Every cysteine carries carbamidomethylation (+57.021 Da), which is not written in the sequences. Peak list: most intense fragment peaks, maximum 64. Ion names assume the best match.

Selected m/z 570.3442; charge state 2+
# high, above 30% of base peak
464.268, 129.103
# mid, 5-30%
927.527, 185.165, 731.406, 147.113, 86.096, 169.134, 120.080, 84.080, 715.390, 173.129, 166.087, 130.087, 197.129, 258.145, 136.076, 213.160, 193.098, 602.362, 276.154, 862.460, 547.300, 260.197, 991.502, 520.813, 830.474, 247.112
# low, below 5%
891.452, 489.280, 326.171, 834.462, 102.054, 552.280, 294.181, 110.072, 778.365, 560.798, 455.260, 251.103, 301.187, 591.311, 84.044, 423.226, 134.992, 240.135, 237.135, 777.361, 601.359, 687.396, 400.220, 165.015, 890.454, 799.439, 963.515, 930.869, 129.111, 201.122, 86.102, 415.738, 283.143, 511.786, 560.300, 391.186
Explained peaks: 147.11 [y1] | 276.15 [y2] | 489.28 [y4] | 602.36 [y5] | 731.41 [y6] | 830.47 [y7] | 415.74 [y7^2+] | 927.53 [y8] | 464.27 [y8^2+] | 520.81 [y9^2+] | 213.16 [b2] | 129.10 [y1-H2O] | 130.09 [y1-NH3] | 258.15 [y2-H2O] | 455.26 [y8-H2O^2+] | 185.17 [a2] | 169.13 [internal PV-CO] | 197.13 [internal PV] | 326.17 [internal PVE] | 84.04 [imm(E-H2O)] | 84.08 [imm(K-NH3)] | 86.10 [imm(L/I)] | 102.05 [imm(E)]
Candidate: VLPVELGREK
P(correct): 0.99
PTMs: none | Formula: C51H90N14O15 | Theoretical neutral mass: 1138.6710 Da | Share of listed intensity explained: 66% | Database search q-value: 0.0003 | Protein match: Acyl-CoA (8-3)-desaturase (Fads1, Q920L1) | Protein's organism: Mus musculus | Residues the ladder does not order: G7-R8
Probable co-eluting peptide: NRYLPAFEK (2+, m/z 569.31): 423.23 [y3] | 547.30 [b4] | 591.31 [y5] | 715.39 [b6] | 862.46 [b7] | 991.50 [b8]

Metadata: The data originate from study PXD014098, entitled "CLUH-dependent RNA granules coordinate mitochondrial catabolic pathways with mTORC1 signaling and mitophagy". The sample is from Mus musculus. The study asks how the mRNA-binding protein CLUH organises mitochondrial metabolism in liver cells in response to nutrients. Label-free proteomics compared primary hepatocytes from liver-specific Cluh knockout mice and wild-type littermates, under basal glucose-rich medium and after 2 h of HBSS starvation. The sample: material: primary hepatocytes; genotype: liver-specific Cluh knockout. Protein digestion was performed with trypsin. Acquired on Q Exactive with HCD.